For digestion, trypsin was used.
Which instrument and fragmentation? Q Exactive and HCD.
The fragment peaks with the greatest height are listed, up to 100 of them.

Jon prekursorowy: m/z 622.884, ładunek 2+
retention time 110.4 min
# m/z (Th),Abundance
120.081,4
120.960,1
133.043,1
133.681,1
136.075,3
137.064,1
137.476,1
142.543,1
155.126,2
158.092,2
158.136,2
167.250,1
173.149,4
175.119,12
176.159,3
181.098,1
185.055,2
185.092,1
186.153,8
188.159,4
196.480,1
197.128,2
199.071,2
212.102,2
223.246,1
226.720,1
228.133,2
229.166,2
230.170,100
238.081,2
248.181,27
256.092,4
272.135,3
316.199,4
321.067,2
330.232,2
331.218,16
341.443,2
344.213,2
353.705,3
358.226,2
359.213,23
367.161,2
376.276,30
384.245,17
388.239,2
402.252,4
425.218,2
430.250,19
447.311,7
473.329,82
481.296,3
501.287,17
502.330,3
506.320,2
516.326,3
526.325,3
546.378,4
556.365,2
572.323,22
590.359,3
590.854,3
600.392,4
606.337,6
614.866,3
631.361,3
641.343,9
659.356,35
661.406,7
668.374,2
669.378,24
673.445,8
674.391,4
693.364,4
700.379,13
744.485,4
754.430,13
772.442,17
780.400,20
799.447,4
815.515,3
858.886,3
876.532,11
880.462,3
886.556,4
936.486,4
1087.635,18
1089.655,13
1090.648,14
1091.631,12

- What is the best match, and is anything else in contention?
  #1 [TMT6plex]-EAAASLPK[TMT6plex]	99%

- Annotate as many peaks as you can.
  y1	376.276
y2	473.329
y4	673.445
y5	744.485
y6	815.515
y7	886.556
b1	359.213
b2	430.250
b3	501.287
b4	572.323
b5	659.356
b6	772.442
b5-18	641.343
b6-18	754.430
a1	331.218
a2	402.252
a5	631.361
cleaved tag	230.170

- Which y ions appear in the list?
  y1, y2, y4, y5, y6 and y7.

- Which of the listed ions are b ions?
  b1, b2, b3, b4, b5 and b6.

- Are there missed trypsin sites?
  None.

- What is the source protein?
  Fibronectin type III domain-containing protein 1 (FNDC1, Q4ZHG4), residues 1102 to 1109.